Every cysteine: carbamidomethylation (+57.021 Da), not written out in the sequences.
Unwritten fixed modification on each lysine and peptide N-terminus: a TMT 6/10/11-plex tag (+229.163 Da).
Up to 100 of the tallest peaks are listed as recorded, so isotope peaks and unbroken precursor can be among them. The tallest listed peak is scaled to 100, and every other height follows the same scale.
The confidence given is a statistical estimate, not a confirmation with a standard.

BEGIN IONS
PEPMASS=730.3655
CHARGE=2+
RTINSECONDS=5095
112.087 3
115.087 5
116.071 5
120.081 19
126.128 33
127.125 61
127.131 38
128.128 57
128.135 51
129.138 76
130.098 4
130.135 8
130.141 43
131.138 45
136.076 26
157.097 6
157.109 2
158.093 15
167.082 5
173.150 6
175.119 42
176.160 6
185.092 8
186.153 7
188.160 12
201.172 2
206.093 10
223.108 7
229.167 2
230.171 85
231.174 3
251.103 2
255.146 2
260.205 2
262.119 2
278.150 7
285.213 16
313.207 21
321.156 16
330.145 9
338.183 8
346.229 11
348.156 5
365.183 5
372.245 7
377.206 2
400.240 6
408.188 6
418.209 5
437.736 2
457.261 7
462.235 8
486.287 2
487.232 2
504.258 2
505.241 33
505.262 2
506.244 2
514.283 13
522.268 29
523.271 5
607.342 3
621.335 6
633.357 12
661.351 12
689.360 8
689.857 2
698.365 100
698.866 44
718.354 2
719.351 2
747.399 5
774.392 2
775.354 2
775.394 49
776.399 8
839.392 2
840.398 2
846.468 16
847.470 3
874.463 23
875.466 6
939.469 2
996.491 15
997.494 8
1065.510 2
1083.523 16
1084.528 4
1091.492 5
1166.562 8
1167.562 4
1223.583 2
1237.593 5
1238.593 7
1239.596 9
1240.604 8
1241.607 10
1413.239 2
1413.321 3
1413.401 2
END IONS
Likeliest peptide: M(+15.99)SGGFNVPSYR (99%)
Molecular formula: C61[13C]4H99N16[15N]O19S
Calculated monoisotopic mass: 1458.7128 Da
Mass error: +2.5 ppm
Share of listed intensity explained: 78%
Bond coverage: 7 of 10
Taxon: Emiliania huxleyi
Peaks accounted for:
112.087 → Imm-R-NH3
120.081 → Imm-F
126.128 → tag reporter
127.125 → tag reporter
127.131 → tag reporter
128.128 → tag reporter
128.135 → tag reporter
129.138 → tag reporter
130.135 → tag reporter
130.141 → tag reporter
131.138 → tag reporter
136.076 → Imm-Y
157.109 → y1-H2O
158.093 → y1-NH3
175.119 → y1
230.171 → tag ion
231.174 → tag ion 13C
262.119 → int(GGF)
321.156 → y2-NH3
330.145 → int(PSY-H2O)
338.183 → y2
348.156 → int(PSY)
377.206 → b1
400.240 → b2-CH4SO
408.188 → y3-NH3
418.209 → int(GFNV)
457.261 → b3-CH4SO
504.258 → y4-H2O
505.241 → y4-NH3
506.244 → y4-NH3 13C
514.283 → b4-CH4SO
522.268 → y4
523.271 → y4 13C
621.335 → y5
661.351 → b5-CH4SO
698.365 → parent-CH4SO^2+
698.866 → parent-CH4SO^2+ 13C
718.354 → y6-NH3
775.394 → b6-CH4SO
776.399 → b6-CH4SO 13C
839.392 → b6
840.398 → b6 13C
874.463 → b7-CH4SO
875.466 → b7-CH4SO 13C
939.469 → y8
996.491 → y9
997.494 → y9 13C
1065.510 → y10-H2O
1083.523 → y10
1084.528 → y10 13C

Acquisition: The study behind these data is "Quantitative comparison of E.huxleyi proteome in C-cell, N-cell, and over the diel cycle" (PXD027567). Species sampled: Emiliania huxleyi. Cleaved with trypsin. How were the spectra acquired? On Q Exactive HF, using HCD.